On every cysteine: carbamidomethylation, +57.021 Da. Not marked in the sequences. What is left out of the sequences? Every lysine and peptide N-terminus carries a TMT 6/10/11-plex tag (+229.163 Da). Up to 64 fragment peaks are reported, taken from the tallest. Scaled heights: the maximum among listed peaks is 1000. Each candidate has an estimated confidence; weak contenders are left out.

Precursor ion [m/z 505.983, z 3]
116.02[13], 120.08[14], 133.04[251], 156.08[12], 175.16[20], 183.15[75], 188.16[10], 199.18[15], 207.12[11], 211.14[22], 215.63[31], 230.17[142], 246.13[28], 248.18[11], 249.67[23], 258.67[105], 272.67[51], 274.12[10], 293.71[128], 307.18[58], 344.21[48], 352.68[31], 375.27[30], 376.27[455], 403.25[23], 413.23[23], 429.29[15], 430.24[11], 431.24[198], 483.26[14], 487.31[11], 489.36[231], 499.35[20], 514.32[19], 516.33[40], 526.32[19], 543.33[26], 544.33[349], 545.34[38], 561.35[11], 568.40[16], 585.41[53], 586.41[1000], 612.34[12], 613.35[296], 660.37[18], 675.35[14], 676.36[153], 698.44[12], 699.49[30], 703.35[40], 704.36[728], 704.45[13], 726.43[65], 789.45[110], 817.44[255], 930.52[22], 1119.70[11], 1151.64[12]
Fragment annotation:
| m/z | ion |
|---|---|
| 133.04 | immonium C(cam) |
| 183.15 | int IP-CO |
| 211.14 | int IP |
| 230.17 | cleaved tag |
| 246.13 | int IC-CO |
| 274.12 | int IC |
| 293.71 | y3²⁺ |
| 344.21 | b1 |
| 376.27 | y1 |
| 403.25 | a2 |
| 413.23 | b2-H2O |
| 431.24 | b2 |
| 489.36 | y2 |
| 516.33 | a3 |
| 526.32 | b3-H2O |
| 544.33 | b3 |
| 568.40 | y3-H2O |
| 586.41 | y3 |
| 676.36 | a4 |
| 699.49 | y4 |
| 704.36 | b4 |
| 789.45 | a5 |
| 817.44 | b5 |
| 930.52 | b6 |
Top hit: NSICIIPLK
Posterior probability: 99%
PTMs: only the fixed ones; Chemical formula: C63[13C]8H124N14[15N]2O17S; Theoretical neutral mass: 1514.9260 Da; Explained intensity: 79%; Cleavages seen: 8 of 8; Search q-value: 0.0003; Protein: U3 small nucleolar RNA-interacting protein 2 (RRP9, A0A8V1AIT4); Residues: 457-465

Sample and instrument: This sample is of Gallus gallus origin. The study examines how reticuloendotheliosis virus infection changes the proteome of the chicken bursa of Fabricius over time. Uninfected control chickens were compared with chickens 7, 14, 21 and 28 days after intraperitoneal infection, three chickens per group, using TMT labelling with all groups pooled in each multiplexed set. Experimental condition: strain: specific-pathogen-free chicken; material: bursa of Fabricius; fraction: 5. Proteins were subjected to digestion with trypsin. Run on Q Exactive Plus, fragmented with HCD.